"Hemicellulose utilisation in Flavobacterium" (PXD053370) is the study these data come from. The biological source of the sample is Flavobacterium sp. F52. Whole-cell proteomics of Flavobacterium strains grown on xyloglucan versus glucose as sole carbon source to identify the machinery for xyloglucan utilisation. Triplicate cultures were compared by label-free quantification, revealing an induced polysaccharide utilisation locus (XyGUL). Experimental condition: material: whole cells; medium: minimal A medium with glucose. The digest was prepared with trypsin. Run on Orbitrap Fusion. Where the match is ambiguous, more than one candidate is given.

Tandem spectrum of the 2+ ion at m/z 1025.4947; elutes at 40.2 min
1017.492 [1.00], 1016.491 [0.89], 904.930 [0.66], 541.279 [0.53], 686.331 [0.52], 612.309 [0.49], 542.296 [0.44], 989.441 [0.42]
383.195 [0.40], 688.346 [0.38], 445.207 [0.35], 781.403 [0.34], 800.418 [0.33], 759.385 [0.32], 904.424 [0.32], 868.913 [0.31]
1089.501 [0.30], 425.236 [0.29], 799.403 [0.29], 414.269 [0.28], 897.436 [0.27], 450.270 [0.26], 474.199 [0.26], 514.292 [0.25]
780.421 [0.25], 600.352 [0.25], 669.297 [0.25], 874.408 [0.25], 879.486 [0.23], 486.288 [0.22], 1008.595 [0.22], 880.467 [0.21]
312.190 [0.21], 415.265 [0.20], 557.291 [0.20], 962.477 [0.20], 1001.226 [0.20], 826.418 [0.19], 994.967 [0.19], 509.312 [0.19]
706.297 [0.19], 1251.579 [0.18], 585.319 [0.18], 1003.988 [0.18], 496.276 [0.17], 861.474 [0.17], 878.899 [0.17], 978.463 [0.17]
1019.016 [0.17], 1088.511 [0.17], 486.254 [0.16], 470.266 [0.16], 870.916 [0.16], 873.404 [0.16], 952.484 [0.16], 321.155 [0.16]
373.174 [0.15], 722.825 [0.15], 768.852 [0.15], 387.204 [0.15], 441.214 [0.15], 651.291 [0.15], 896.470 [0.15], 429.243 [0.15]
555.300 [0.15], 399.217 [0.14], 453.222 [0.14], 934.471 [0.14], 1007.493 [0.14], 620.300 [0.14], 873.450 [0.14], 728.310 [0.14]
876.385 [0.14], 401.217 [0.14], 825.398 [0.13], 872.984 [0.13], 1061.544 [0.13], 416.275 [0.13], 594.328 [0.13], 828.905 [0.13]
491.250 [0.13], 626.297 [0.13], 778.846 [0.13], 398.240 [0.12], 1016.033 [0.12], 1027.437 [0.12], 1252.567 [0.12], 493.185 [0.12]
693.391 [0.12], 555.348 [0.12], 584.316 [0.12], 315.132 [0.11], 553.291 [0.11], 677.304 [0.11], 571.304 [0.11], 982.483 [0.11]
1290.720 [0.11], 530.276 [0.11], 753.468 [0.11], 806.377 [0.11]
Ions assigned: 541.279 (y5); 688.346 (y6); 759.385 (y7); 874.408 (y8); 989.441 (y9); 1088.511 (y10); 1251.579 (y11); 626.297 (y11++); 768.852 (y14++); 825.398 (y15++); 868.913 (y16++); 904.424 (y17++); 514.292 (b5); 571.304 (b6); 686.331 (b7); 799.403 (b8); 962.477 (b9); 1061.544 (b10); 383.195 (b4-H2O); 496.276 (b5-H2O); 553.291 (b6-H2O); 781.403 (b8-H2O); 486.288 (a5); 1016.491 (parent-H2O++); 491.250 (internal DIYV); 904.930 (y17++ 13C)
First choice: ELASLGDIYVN[Deamidated]DAFGTAHR
Estimated probability: 99%
Lower-ranked matches: none found
PTMs: deamidation on N11
Cleavages seen: 13 of 18
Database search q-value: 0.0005
Neutral mass: 2048.975 Da
Residues whose order the peaks leave open: E1-L2, G15-R19